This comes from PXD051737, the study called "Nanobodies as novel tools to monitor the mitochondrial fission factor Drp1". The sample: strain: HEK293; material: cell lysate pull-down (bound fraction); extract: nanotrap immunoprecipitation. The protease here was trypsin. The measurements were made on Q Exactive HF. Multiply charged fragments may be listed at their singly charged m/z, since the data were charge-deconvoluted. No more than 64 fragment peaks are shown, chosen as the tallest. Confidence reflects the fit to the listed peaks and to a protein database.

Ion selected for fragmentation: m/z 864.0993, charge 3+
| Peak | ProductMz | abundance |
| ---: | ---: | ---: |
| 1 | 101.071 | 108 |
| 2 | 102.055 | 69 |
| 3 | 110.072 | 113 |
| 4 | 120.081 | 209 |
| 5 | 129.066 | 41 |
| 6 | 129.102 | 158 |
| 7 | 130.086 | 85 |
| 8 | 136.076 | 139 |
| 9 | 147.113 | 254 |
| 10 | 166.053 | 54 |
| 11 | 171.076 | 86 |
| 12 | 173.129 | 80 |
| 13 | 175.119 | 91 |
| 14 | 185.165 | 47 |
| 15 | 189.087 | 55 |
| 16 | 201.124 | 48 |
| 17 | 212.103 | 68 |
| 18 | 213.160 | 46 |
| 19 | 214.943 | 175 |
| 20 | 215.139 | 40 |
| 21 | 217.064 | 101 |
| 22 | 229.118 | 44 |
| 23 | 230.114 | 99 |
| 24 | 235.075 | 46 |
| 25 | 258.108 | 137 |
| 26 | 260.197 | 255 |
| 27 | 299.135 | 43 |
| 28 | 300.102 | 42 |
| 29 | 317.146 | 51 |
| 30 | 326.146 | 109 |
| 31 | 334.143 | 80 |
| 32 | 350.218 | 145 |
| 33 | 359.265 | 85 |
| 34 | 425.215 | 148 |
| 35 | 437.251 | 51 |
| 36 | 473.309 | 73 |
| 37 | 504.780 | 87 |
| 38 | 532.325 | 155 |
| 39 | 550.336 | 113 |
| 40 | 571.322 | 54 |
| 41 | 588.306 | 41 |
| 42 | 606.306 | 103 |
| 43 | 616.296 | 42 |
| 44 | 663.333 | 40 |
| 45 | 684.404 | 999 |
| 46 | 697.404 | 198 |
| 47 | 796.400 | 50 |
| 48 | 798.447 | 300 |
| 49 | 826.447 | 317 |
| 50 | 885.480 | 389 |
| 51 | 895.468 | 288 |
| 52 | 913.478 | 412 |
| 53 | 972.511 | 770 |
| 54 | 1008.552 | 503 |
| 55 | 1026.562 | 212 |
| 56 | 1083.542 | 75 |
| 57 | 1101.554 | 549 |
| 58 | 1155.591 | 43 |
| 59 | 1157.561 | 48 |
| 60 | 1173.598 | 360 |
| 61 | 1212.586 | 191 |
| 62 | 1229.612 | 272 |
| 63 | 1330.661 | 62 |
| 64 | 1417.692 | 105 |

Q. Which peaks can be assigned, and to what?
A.
147.113 → y1
260.197 → y2
359.265 → y3
473.309 → y4
684.404 → y6
798.447 → y7
885.480 → y8
972.511 → y9
1101.554 → y10
1229.612 → y11
1330.661 → y12
1417.692 → y13
213.160 → b2
350.218 → b3
437.251 → b4
550.336 → b5
697.404 → b6
826.447 → b7
913.478 → b8
1026.562 → b9
1173.598 → b10
129.102 → y1-H2O
130.086 → y1-NH3
1083.542 → y10-H2O
1212.586 → y11-NH3
606.306 → y11-H2O++
532.325 → b5-H2O
895.468 → b8-H2O
1008.552 → b9-H2O
504.780 → b9-H2O++
1155.591 → b10-H2O
185.165 → a2
171.076 → int ST-H2O
173.129 → int SL-CO
189.087 → int ST
201.124 → int SL
212.103 → int NP
217.064 → int M(+15.99)S-H2O
230.114 → int TQ
235.075 → int M(+15.99)S
258.108 → int QE
299.135 → int SNP
317.146 → int STQ
326.146 → int NPN
425.215 → int PNNV
101.071 → immonium Q
102.055 → immonium E
110.072 → immonium H
120.081 → immonium F

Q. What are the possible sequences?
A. LVHSLFESIM(+15.99)STQESSNPNNVLK (0.99)